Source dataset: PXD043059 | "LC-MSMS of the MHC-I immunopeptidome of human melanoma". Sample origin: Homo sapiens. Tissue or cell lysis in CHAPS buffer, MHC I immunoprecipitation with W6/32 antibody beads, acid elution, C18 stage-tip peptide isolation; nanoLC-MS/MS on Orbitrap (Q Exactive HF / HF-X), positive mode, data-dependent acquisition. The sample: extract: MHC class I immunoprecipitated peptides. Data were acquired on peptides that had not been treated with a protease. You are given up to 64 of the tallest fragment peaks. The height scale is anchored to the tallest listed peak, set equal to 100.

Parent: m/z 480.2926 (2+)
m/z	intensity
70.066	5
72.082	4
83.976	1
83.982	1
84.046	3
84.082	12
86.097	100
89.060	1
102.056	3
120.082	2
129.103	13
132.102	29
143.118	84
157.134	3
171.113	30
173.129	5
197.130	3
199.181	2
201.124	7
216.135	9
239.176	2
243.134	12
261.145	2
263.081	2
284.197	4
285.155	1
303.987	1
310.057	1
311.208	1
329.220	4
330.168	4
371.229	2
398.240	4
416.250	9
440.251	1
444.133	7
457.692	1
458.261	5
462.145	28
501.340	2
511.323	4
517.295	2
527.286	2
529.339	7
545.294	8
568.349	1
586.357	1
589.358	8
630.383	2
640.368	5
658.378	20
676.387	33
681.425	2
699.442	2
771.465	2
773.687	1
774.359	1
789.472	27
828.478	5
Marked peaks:
immonium E-H2O: 84.046
immonium K-NH3: 84.082
immonium L/I: 86.097
immonium E: 102.056
y1: 132.102
a2: 143.118
b2: 171.113
LS-CO internal: 173.129
LS internal: 201.124
SK internal: 216.135
y2-H2O: 243.134
y2: 261.145
b3: 284.197
LSK-H2O internal: 311.208
LSK internal: 329.220
SLE internal: 330.168
b4: 371.229
LSKS internal: 416.250
KSLE internal: 458.261
b6-H2O: 568.349
b6: 586.357
y5: 589.358
y6-H2O: 658.378
y6: 676.387
b7-H2O: 681.425
b7: 699.442
y7-H2O: 771.465
y7: 789.472
b8: 828.478
Candidate peptides: {"GLLSKSLEL": "98%"}
Molecular formula: C43H78N10O14 | Monoisotopic mass: 958.5699 Da | Bond coverage: 6 of 8 | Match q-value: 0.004 | From protein: Guanine nucleotide exchange factor DBS (MCF2L, O15068) | Position in protein: 452-460 | Taxon: Homo sapiens | Order not fixed by the main ion series: G1-L2, K5-S6